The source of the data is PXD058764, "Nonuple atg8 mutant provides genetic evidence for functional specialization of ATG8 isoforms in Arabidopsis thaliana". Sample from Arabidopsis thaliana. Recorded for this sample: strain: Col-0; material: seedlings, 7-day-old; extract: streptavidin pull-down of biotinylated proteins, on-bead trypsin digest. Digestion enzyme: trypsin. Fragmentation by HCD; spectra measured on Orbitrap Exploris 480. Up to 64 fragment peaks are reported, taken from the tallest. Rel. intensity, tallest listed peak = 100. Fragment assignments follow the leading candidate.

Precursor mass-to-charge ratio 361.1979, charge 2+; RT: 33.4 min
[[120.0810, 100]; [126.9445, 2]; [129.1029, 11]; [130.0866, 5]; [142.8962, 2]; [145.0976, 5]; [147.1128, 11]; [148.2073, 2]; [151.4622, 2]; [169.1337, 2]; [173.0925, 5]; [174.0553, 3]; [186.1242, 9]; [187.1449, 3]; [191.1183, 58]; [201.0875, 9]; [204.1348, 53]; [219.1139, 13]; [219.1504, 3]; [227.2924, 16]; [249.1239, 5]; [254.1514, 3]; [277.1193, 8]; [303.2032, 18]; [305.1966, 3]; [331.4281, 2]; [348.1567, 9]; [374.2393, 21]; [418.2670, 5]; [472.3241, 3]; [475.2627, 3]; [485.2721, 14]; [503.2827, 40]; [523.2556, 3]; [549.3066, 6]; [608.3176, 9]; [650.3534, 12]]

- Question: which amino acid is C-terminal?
  Lysine (K).

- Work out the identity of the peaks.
  147.1128: y1
204.1348: y2
303.2032: y3
374.2393: y4
503.2827: y5
650.3534: y6
219.1139: b2
348.1567: b3
129.1029: y1-H2O
130.0866: y1-NH3
186.1242: y2-H2O
485.2721: y5-H2O
191.1183: a2
173.0925: internal-EA-CO
201.0875: internal-EA
249.1239: internal-FE-CO
277.1193: internal-FE
120.0810: immonium F

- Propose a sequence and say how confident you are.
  {"AFEAVGK": "99%"}

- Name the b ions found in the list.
  b2 and b3.

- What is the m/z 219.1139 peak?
  The peak at m/z 219.1139 is b2: the first 2 residues (AF), charge 1+.

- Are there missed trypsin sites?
  Missed sites: 0.

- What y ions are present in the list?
  y1, y2, y3, y4, y5 and y6.